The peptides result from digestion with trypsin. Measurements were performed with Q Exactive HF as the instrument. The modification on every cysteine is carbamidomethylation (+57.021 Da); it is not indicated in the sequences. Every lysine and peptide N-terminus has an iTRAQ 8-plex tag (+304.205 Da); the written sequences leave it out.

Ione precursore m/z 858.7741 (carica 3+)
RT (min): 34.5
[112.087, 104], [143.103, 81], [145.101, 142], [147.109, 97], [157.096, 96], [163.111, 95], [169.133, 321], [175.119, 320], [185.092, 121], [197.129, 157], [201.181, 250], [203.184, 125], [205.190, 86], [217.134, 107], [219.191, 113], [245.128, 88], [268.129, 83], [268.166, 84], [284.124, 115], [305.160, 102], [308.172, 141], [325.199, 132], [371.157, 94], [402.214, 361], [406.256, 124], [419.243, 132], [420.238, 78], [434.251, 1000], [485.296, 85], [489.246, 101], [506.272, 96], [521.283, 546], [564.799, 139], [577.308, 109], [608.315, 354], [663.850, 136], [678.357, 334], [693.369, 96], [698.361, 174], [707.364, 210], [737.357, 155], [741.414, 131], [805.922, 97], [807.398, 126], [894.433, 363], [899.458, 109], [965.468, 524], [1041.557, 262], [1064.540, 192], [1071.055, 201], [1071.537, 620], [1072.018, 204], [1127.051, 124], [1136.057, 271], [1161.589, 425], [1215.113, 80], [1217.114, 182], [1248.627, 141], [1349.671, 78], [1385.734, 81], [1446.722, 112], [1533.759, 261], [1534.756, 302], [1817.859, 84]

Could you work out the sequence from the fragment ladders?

The precursor at m/z 858.7741 with charge 3+ has a neutral mass of 2573.300 Da.

y series, reading in from the C-terminus, initial value water plus a proton (19.018):
y1 175.119: +156.101 = R
y3 419.243: +244.124 = a gap that may be F + P, or L/I + M (this step gives no order)
y4 506.272: +87.029 = S
y5 577.308: +71.036 = A
y6 678.357: +101.049 = T
y7 807.398: +129.041 = E
y8 894.433: +87.035 = S
y9 965.468: +71.035 = A
y10 1064.540: +99.072 = V
y11 1161.589: +97.049 = P
y12 1248.627: +87.038 = S
y13 1349.671: +101.044 = T
y14 1446.722: +97.051 = P
y15 1533.759: +87.037 = S
Step from the last y ion to MH+: 1040.55 = a gap, not read here

b ladder as read from the N-terminus, with a proton (1.007) as the base:
b1 434.251: +433.244 = E with the terminal +304.21
b? 1041.557: +607.306 = a gap, not read here

Result: E(607.306 Da)SPTSPVASETAS(244.124 Da)R, incomplete where a mass is shown.

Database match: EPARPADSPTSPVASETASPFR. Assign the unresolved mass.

PARPAD accounts for the 607.306 gap (calc. 607.308).
PF accounts for the 244.124 gap (calc. 244.121).
The peptide's calculated mass is 2573.303 Da.

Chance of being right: 99%
Peak identities:
- 175.119: y1
- 419.243: y3
- 506.272: y4
- 577.308: y5
- 678.357: y6
- 807.398: y7
- 894.433: y8
- 965.468: y9
- 1064.540: y10
- 1161.589: y11
- 1248.627: y12
- 1349.671: y13
- 1446.722: y14
- 1533.759: y15
- 434.251: b1
- 1041.557: b7
- 521.283: b7++
- 564.799: b8++
- 663.850: b10++
- 707.364: b11++
- 1127.051: b20++
- 305.160: y2-NH3
- 402.214: y3-NH3
- 489.246: y4-NH3
- 245.128: y4-NH3++
- 741.414: b4-NH3
- 698.361: b11-H2O++
- 406.256: a1
- 157.096: internal SP-CO
- 169.133: internal PV-CO
- 185.092: internal SP
- 197.129: internal PV
- 268.166: internal PVA
- 284.124: internal PAD
- 325.199: internal PAR
- 371.157: internal PADS
- 608.315: internal PARPAD
- 112.087: imm(R-NH3)
- 1534.756: y15 M+1